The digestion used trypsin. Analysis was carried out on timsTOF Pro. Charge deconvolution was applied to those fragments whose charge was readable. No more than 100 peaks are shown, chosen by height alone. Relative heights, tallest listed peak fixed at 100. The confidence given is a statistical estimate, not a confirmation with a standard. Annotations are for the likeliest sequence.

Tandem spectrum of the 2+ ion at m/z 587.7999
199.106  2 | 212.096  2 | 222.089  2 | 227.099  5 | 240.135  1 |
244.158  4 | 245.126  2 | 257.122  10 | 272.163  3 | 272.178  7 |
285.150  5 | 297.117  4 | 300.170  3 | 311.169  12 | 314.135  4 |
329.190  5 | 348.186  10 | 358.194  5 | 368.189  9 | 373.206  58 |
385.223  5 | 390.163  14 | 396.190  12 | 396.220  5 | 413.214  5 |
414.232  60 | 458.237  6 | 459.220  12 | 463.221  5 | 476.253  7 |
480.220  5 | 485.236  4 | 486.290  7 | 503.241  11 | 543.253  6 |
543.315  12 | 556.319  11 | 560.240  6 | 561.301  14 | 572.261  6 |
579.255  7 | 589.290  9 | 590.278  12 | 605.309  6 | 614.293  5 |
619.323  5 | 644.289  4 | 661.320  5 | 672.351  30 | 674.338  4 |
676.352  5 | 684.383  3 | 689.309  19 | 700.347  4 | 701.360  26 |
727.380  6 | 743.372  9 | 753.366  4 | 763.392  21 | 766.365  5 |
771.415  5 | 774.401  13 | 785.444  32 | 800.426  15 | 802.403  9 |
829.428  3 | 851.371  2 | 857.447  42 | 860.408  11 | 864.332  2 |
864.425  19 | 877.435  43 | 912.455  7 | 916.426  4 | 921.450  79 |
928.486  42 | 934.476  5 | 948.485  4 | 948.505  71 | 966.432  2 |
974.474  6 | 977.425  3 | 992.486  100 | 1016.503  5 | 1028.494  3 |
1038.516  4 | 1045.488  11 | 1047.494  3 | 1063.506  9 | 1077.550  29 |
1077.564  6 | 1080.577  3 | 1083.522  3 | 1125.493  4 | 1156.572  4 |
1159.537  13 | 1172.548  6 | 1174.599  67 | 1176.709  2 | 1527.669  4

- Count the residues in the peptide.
  10 amino acid residues.

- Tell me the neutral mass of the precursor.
  Computed: 1173.585 Da. Method: (m/z − 1.00728) × 2.

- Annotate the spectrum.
  373.21: y3, 486.29: y4, 543.32: y5, 272.16: y5^2, 672.35: y6, 785.44: y7, 948.51: y8, 1077.55: y9, 227.10: b2, 390.16: b3, 503.24: b4, 689.31: b6, 802.40: b7, 1028.49: b9, 485.24: b4-18, 614.29: b5-18, 199.11: a2, 661.32: a6, 774.40: a7, 1174.60: parent, 463.22: internal YLEG

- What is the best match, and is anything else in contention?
  PEYLEGLPEK
Match probability: 0.99

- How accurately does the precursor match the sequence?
  Calculation gives m/z 587.8032, hence an error of -5.5 ppm.

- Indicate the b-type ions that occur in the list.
  b2, b3, b4, b6, b7 and b9.